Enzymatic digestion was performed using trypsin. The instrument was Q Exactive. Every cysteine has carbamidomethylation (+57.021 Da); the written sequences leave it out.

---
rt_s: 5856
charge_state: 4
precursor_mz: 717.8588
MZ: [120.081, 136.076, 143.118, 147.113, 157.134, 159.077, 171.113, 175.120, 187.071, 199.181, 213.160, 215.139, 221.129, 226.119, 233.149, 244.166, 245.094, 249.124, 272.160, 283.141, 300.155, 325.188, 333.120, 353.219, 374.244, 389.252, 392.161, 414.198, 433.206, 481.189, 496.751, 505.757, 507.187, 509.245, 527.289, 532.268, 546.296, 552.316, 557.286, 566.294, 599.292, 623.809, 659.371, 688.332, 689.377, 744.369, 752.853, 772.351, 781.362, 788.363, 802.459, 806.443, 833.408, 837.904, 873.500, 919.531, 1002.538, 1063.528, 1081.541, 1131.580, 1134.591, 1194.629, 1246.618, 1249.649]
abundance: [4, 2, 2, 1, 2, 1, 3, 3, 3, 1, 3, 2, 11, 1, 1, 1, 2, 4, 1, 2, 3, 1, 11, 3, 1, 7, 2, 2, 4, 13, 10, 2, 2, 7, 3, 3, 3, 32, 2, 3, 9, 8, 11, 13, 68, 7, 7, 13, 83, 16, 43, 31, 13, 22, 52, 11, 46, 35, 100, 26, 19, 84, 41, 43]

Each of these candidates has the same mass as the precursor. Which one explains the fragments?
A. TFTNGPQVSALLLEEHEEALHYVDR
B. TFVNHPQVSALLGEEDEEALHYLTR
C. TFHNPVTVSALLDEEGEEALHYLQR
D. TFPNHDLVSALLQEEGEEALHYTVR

TFVNHPQVSALLGEEDEEALHYLTR, option B.

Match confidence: high, 99%
Explained peaks: 175.120 is y1 | 389.252 is y3 | 552.316 is y4 | 689.377 is y5 | 802.459 is y6 | 873.500 is y7 | 1002.538 is y8 | 1131.580 is y9 | 566.294 is y9^2 | 1246.618 is y10 | 623.809 is y10^2 | 688.332 is y11^2 | 752.853 is y12^2 | 781.362 is y13^2 | 837.904 is y14^2 | 249.124 is b2 | 599.292 is b5 | 300.155 is b5^2 | 505.757 is b9^2 | 1081.541 is b10 | 1194.629 is b11 | 557.286 is y9-H2O^2 | 772.351 is y13-H2O^2 | 496.751 is b9-H2O^2 | 1063.528 is b10-H2O | 532.268 is b10-H2O^2 | 221.129 is a2 | 143.118 is LG-CO internal | 159.077 is SA internal | 171.113 is LG internal | 187.071 is GE internal | 215.139 is LT internal | 226.119 is PQ internal | 272.160 is SAL internal | 325.188 is PQV internal | 120.081 is imm. F | 136.076 is imm. Y